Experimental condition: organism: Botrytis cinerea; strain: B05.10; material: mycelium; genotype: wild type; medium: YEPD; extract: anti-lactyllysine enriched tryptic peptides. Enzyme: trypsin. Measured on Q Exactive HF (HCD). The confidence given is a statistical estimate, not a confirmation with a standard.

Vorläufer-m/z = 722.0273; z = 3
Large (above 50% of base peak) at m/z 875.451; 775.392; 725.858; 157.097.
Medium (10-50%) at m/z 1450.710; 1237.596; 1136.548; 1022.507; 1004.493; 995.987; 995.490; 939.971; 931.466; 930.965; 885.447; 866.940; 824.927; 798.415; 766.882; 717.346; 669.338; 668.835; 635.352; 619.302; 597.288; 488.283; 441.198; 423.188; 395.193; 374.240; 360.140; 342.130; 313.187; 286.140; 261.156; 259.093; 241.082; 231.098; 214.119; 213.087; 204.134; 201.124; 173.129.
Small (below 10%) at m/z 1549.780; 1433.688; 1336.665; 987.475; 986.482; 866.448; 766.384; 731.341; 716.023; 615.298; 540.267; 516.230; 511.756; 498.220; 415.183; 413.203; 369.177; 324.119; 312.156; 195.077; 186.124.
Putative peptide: GVEETVVNVTNHSYFNLGGK 99%
Mods: none; Molecular formula: C95H146N26O32; Precursor mass error: +0.2 ppm; Cleavages seen: 17 of 19; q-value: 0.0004; Residues whose order the peaks leave open: G1-V2, G19-K20
Assigned peaks: 157.097: b2; 173.129: internal TV-CO; 186.124: y2-H2O; 201.124: internal TV; 204.134: y2; 213.087: internal ET-H2O; 214.119: internal VN; 231.098: internal ET; 241.082: internal EE-H2O; 259.093: internal EE; 261.156: y3; 286.140: b3; 313.187: internal VVN; 342.130: internal EET-H2O; 360.140: internal EET; 374.240: y4; 415.183: b4; 488.283: y5; 498.220: b5-H2O; 511.756: y9^2+; 516.230: b5; 597.288: b6-H2O; 615.298: b6; 619.302: y11^2+; 635.352: y6; 668.835: y12^2+; 669.338: y12^2+ 13C; 716.023: prec-H2O^3+; 717.346: y13-NH3^2+; 725.858: y13^2+; 766.384: y14-H2O^2+; 766.882: y14-NH3^2+; 775.392: y14^2+; 798.415: y7; 824.927: y15^2+; 866.448: y16-H2O^2+; 866.940: y16-NH3^2+; 875.451: y16^2+; 885.447: y8; 930.965: y17-H2O^2+; 931.466: y17-NH3^2+; 939.971: y17^2+; 995.490: y18-H2O^2+; 995.987: y18-NH3^2+; 1004.493: y18^2+; 1022.507: y9; 1136.548: y10; 1237.596: y11; 1336.665: y12; 1433.688: y13-NH3; 1450.710: y13; 1549.780: y14